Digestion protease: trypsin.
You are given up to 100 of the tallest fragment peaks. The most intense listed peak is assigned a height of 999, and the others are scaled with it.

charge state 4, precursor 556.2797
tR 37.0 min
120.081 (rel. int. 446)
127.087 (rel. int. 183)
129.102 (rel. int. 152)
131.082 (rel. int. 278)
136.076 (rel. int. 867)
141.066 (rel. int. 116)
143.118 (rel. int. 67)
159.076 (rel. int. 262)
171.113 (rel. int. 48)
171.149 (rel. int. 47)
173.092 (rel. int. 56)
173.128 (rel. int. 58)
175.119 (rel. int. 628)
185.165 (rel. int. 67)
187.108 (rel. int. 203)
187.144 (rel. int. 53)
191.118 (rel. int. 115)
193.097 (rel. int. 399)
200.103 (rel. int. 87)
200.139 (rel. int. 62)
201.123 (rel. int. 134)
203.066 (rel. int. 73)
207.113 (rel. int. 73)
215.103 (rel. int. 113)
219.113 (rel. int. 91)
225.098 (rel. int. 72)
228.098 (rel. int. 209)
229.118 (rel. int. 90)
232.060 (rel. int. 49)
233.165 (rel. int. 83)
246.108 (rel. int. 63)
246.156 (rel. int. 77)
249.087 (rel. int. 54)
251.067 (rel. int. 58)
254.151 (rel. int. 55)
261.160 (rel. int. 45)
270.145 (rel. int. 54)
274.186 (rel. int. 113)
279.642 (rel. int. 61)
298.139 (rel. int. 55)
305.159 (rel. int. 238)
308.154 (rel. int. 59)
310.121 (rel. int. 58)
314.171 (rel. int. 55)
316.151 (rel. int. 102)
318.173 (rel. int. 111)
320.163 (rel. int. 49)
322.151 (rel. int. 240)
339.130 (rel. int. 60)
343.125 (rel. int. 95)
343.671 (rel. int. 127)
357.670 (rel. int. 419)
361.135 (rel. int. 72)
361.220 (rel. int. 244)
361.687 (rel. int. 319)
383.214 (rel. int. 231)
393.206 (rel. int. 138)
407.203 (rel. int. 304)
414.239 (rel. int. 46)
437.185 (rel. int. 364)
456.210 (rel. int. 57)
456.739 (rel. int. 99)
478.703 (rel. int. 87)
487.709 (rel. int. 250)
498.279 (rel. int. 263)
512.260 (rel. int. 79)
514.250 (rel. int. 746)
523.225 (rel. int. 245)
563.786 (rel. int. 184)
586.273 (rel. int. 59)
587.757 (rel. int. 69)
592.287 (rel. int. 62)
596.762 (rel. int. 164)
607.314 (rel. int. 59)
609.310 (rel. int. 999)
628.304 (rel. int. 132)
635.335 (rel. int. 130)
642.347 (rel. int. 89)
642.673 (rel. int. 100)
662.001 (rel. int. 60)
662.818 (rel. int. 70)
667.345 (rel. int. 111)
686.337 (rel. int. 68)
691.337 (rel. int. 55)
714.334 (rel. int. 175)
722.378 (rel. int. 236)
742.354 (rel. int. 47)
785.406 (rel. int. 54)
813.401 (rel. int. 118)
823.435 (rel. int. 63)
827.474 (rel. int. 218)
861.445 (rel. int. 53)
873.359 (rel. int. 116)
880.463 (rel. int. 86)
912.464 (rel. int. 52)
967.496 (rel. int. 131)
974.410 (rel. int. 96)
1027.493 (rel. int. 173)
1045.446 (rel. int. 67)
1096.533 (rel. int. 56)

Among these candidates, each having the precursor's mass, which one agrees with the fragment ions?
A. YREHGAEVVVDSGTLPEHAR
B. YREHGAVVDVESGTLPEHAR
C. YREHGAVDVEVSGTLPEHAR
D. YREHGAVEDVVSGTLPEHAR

YREHGAVVDVESGTLPEHAR, candidate B. How many b and y ions does each candidate match? 15 for A, 23 for B, 19 for C and 17 for D.

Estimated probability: 99%
Marked peaks: y1 (175.119) | y2 (246.156) | y3 (383.214) | y4 (512.260) | y5 (609.310) | y5(2+) (305.159) | y7 (823.435) | y8 (880.463) | y9 (967.496) | y10 (1096.533) | b4 (586.273) | b5(2+) (322.151) | b5(3+) (215.103) | b6 (714.334) | b6(2+) (357.670) | b7 (813.401) | b7(2+) (407.203) | b8 (912.464) | b8(2+) (456.739) | b9 (1027.493) | b9(2+) (514.250) | b10(2+) (563.786) | b11(2+) (628.304) | y5-17 (592.287) | b12-18(2+) (662.818) | a6 (686.337) | a7 (785.406) | int. GT-28 (131.082) | int. GT-18 (141.066) | int. AV-28 (143.118) | int. GT (159.076) | int. AV (171.113) | int. VE-28 (201.123) | int. SGT-18 (228.098) | int. VE (229.118) | int. SGT (246.108) | int. VES-18 (298.139) | int. VVD (314.171) | int. VES (316.151) | immonium Y (136.076)